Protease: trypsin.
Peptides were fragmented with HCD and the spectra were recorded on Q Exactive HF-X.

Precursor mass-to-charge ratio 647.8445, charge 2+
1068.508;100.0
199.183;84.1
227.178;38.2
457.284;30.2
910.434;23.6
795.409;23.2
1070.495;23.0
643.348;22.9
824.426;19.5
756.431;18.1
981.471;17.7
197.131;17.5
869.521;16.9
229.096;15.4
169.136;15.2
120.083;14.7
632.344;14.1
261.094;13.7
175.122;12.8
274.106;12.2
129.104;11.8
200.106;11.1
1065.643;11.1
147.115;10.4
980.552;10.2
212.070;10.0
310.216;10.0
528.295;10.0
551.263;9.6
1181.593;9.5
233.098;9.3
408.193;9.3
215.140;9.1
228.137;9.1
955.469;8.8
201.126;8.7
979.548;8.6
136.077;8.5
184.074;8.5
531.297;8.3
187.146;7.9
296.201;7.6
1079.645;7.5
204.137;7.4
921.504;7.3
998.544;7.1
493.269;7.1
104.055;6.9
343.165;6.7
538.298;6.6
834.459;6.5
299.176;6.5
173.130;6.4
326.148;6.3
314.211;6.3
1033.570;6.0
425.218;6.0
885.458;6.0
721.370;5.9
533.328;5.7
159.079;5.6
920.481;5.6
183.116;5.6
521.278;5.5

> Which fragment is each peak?
y1 175.12 | y4 531.30 | y5 632.34 | y6 795.41 | y7 910.43 | y8 981.47 | y9 1068.51 | y10 1181.59 | b2 227.18 | b3 314.21 | b3-H2O 296.20 | a2 199.18 | int SA 159.08 | int LS-CO 173.13 | int LS-H2O 183.12 | int LS 201.13 | int NL 228.14 | int SAD 274.11 | immonium Y 136.08

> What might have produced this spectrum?
1) ILSADYTNLER (prob. 0.99)